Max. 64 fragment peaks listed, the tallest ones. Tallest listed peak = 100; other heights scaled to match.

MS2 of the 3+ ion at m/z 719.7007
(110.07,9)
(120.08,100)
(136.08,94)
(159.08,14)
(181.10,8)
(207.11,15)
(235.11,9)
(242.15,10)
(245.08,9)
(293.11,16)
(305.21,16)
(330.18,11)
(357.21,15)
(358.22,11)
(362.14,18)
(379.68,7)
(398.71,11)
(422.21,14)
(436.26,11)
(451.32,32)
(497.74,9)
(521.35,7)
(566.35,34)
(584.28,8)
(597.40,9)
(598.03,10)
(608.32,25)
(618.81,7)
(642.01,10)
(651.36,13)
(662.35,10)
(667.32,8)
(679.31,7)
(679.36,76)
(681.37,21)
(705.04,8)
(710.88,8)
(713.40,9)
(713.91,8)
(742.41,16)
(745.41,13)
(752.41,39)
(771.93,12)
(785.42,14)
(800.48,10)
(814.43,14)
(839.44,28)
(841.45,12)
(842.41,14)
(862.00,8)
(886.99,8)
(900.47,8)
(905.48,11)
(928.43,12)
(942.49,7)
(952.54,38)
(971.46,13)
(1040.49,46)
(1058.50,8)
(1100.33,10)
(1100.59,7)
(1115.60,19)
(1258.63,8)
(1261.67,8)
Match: [TMTpro]-SESAYESFLSADDK[TMTpro] (confidence 99%)
Modifications: a TMTpro tag on the N-terminus and a TMTpro tag on K14
Formula: C82[13C]14H147N17[15N]4O34
Mass error: +1.5 ppm
Species: Homo sapiens
Order taken from the database: S1-S3
Assigned peaks:
(110.07,9) <?>
(120.08,100) <F immonium>
(136.08,94) <Y immonium>
(159.08,14) <internal-SA>
(181.10,8) <?>
(207.11,15) <internal-AY-CO>
(235.11,9) <internal-AY>
(242.15,10) <?>
(245.08,9) <?>
(293.11,16) <internal-YE>
(305.21,16) <whole tag>
(330.18,11) <?>
(357.21,15) <?>
(358.22,11) <?>
(362.14,18) <?>
(379.68,7) <?>
(398.71,11) <?>
(422.21,14) <?>
(436.26,11) <?>
(451.32,32) <y(1)>
(497.74,9) <?>
(521.35,7) <?>
(566.35,34) <y(2)>
(584.28,8) <?>
(597.40,9) <?>
(598.03,10) <?>
(608.32,25) <b(3)>
(618.81,7) <?>
(642.01,10) <?>
(651.36,13) <a(4)>
(662.35,10) <?>
(667.32,8) <?>
(679.31,7) <?>
(679.36,76) <b(4)>
(681.37,21) <y(3)>
(705.04,8) <?>
(710.88,8) <?>
(713.40,9) <?>
(713.91,8) <?>
(742.41,16) <?>
(745.41,13) <?>
(752.41,39) <y(4)>
(771.93,12) <?>
(785.42,14) <?>
(800.48,10) <?>
(814.43,14) <a(5)>
(839.44,28) <y(5)>
(841.45,12) <?>
(842.41,14) <b(5)>
(862.00,8) <?>
(886.99,8) <?>
(900.47,8) <?>
(905.48,11) <?>
(928.43,12) <?>
(942.49,7) <?>
(952.54,38) <y(6)>
(971.46,13) <b(6)>
(1040.49,46) <b(7)-H2O>
(1058.50,8) <b(7)>
(1100.33,10) <?>
(1100.59,7) <?>
(1115.60,19) <?>
(1258.63,8) <?>
(1261.67,8) <?>

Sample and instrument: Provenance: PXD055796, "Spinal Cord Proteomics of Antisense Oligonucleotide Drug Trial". The sample analysed here came from Homo sapiens. The sample: run type: fraction series; material: spinal cord tissue; extract: high-pH reversed-phase peptide fraction; fraction: 57. The digesting enzyme was trypsin. Fragmentation was carried out by HCD, with Orbitrap Astral as the instrument.